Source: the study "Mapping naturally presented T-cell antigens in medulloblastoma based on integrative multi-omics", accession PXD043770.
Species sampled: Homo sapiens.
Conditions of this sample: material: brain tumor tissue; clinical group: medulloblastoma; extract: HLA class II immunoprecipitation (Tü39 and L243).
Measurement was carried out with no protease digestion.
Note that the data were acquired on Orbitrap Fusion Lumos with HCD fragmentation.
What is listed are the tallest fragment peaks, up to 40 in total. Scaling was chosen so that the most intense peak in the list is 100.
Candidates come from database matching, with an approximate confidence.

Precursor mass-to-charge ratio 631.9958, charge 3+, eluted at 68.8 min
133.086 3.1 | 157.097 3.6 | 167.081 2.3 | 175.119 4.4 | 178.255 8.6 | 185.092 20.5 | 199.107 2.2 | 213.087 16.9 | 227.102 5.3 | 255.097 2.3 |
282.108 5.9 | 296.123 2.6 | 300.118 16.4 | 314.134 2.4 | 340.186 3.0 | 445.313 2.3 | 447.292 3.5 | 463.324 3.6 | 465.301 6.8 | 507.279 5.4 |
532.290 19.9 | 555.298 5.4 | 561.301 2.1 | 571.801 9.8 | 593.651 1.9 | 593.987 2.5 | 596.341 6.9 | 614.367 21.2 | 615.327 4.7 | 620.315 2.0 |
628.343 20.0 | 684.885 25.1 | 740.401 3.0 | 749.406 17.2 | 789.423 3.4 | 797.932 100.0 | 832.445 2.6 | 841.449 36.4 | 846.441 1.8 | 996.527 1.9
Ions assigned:
ion	m/z
y1 +R	175.119
y8++	507.279
y9++ +E	571.801
y10++ +L	628.343
y11++ +L	684.885
y12++ +E	749.406
y13++ +P	797.932
y13+++	532.290
y14++ +S	841.449
y14+++	561.301
y15+++ +P	593.651
b2 +DP	213.087
b3 +S	300.118
y8-NH3	996.527
y12-H2O++	740.401
y13-NH3++	789.423
y14-H2O++	832.445
b3-H2O	282.108
a2	185.092
internal PE-CO	199.107
internal PE	227.102
internal SPE-H2O	296.123
internal SPE	314.134
internal PEL	340.186
y15+++ M+1	593.987
Proposed peptides:
* DPSPELLEFTSARYIR (99%)
Error: +1.2 ppm; Matched intensity: 81%; Protein: Laminin subunit alpha-2 (LAMA2, P24043); Position in protein: 227-242; Taxon: Homo sapiens; Observed mass: 1892.966 Da; Residues the ladder does not order: F9-I15